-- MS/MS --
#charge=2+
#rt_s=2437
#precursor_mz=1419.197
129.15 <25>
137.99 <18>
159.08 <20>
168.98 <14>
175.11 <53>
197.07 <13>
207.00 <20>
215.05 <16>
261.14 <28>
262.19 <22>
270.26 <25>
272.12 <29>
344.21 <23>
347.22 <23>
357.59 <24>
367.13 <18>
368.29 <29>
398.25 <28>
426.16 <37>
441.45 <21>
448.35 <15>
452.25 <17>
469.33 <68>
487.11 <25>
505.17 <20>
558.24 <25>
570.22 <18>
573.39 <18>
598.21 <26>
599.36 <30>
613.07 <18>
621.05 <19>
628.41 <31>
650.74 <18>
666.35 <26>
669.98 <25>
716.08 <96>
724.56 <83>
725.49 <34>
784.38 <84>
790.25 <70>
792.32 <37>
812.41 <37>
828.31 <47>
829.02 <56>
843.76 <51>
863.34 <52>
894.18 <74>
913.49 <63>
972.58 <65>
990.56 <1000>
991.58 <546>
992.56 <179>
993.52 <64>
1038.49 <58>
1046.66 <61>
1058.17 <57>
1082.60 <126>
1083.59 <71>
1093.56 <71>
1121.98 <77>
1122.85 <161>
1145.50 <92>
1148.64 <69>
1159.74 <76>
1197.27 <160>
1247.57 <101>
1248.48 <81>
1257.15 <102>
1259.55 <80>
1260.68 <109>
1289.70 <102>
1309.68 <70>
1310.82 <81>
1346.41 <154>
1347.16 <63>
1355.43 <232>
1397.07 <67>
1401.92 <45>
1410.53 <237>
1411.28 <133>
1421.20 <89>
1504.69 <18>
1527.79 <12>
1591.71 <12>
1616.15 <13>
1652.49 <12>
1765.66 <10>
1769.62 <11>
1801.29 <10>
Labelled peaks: y1-H2O at 129.15, Imm-W at 159.08, y2 at 261.14, b3 at 344.21, y3 at 398.25, y4 at 469.33, y5 at 598.21, b7-H2O at 666.35, y6 at 784.38, b8 at 812.41, y7 at 913.49, y19²⁺ at 1148.64, y20²⁺ at 1197.27, y21²⁺ at 1247.57, b12-NH3 at 1259.55, b23²⁺ at 1346.41, prec-H2O²⁺ at 1410.53
Peptide: TLETPAAQMEGFLNRKHEWEAHNK
ID confidence: 99%
Modified residues: none; Calculated monoisotopic mass: 2836.3715 Da; Intensity explained: 19%; Protein: Spectrin beta chain, non-erythrocytic 1 (Sptbn1, Q62261); Location: 2191-2214; Taxon: Mus musculus

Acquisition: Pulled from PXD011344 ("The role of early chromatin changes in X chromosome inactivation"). The origin of the sample is Mus musculus. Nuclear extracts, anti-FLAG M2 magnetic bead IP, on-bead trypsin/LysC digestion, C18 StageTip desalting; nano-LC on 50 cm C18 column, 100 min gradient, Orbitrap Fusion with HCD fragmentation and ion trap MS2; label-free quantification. Sample details: strain: TX1072 female embryonic stem cell line or derived clone; material: embryonic stem cell nuclear extract; extract: anti-FLAG immunoprecipitation, on-bead digest. Protein cleavage by trypsin. Mass spectrometer: Orbitrap Fusion. Fragmentation method: HCD. Expect fragment mass errors of up to 0.5 m/z.